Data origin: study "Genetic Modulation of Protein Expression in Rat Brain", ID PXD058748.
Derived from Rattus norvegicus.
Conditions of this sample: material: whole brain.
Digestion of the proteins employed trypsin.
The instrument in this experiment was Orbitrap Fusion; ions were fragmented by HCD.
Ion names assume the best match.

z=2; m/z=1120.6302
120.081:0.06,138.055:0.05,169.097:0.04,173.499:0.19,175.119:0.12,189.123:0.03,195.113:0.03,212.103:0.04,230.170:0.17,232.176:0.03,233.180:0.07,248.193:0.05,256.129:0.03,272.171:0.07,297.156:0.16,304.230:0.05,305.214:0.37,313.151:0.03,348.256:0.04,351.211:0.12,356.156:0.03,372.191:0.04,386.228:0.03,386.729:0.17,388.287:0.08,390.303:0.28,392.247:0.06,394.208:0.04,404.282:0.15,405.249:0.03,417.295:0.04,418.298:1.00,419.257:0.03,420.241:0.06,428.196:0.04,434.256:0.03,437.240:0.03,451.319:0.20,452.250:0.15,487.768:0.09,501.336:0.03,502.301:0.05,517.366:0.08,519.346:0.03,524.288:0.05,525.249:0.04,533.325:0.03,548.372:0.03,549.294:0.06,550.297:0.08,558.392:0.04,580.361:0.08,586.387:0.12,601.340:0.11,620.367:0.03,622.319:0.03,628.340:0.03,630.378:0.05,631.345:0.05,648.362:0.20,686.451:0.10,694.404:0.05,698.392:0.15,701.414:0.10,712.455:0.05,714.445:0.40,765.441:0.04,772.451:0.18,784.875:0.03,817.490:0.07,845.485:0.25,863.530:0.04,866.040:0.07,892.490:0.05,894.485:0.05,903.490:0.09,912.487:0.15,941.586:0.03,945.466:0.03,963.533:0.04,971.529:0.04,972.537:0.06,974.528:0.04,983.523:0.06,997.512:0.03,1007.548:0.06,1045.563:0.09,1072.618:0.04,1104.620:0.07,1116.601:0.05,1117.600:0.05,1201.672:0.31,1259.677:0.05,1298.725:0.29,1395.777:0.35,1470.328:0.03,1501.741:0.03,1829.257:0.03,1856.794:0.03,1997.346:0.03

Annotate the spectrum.
451.319 = y1+ +K[TMTpro] | 580.361 = y2+ +E | 694.404 = y3+ +N | 765.441 = y4+ +A | 894.485 = y5+ +E | 1104.620 = y7+ +PL | 1201.672 = y8+ +P | 601.340 = y8++ | 1298.725 = y9+ +P | 1395.777 = y10+ +P | 698.392 = y10++ | 418.298 = b1+ +[TMTpro]-L | 586.387 = b3+ +PA | 714.445 = b4+ +Q | 845.485 = b5+ +M | 390.303 = a1+ | 558.392 = a3+ | 686.451 = a4+ | 817.490 = a5+ | 169.097 = internal PA | 195.113 = internal PP | 297.156 = internal PAQ | 405.249 = internal PPPL | 428.196 = internal PAQM | 437.240 = internal PPLE | 502.301 = internal PPPPL | 525.249 = internal PAQMP | 622.319 = internal PPLEAN | 631.345 = internal PPPPLE | 305.214 = tag ion

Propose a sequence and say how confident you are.
- [TMTpro]-LPAQMPPPPLEANEK[TMTpro] (confidence 99%)

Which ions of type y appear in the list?
y1, y2, y3, y4, y5, y7, y8, y9 and y10.

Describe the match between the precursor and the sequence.
Expected m/z 1120.6339; deviation -3.3 ppm.

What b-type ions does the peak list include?
b1, b3, b4 and b5.